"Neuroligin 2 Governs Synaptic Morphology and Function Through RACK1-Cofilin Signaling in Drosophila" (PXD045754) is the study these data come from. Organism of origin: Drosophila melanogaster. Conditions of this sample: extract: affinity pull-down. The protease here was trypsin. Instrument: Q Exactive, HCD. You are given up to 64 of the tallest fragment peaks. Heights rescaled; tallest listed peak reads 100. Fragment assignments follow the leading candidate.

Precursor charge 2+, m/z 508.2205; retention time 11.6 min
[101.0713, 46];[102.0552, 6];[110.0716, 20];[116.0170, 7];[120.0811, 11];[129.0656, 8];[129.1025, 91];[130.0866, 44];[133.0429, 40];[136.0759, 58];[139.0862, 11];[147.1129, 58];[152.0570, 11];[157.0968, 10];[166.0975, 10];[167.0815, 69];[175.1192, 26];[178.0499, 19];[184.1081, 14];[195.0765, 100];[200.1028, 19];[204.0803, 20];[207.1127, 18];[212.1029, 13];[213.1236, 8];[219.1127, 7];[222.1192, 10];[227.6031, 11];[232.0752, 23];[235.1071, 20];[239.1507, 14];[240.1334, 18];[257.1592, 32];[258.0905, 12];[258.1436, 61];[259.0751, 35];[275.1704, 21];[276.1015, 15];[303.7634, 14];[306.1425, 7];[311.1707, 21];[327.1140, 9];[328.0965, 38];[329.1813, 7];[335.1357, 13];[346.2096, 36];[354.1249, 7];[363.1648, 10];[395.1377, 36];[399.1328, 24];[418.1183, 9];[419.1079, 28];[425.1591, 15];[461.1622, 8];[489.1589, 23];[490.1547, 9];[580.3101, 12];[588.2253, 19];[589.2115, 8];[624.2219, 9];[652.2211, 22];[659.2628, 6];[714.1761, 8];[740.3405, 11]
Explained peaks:
147.1129	y1 +K
275.1704	y2 +Q
346.2096	y3 +A
580.3101	y5 +AY
740.3405	y6 +C[+57.0215]
276.1015	b2 +QM[+15.9949]
129.1025	y1-18
130.0866	y1-17
257.1592	y2-18
258.1436	y2-17
329.1813	y3-17
212.1029	b2-64
258.0905	b2-18
259.0751	b2-17
418.1183	b3-18
419.1079	b3-17
489.1589	b4-18
652.2211	b5-18
101.0713	a1
306.1425	int(AYA)
363.1648	int(YAQ)
395.1377	int(C[+57.0215]AY)
133.0429	imm(C(cam))
136.0759	imm(Y)
Match: QM[+15.9949]C[+57.0215]AYAQK, probability 99%
Chemical formula: C41H66N12O14S2; Monoisotopic mass: 1014.4263 Da; Cleavages seen: 5 of 7; Source protein: Triosephosphate isomerase (Tpi, P29613); Taxon: Drosophila melanogaster; Observed mass: 1014.426 Da; Residues the ladder does not order: Q1-M2, A4-Y5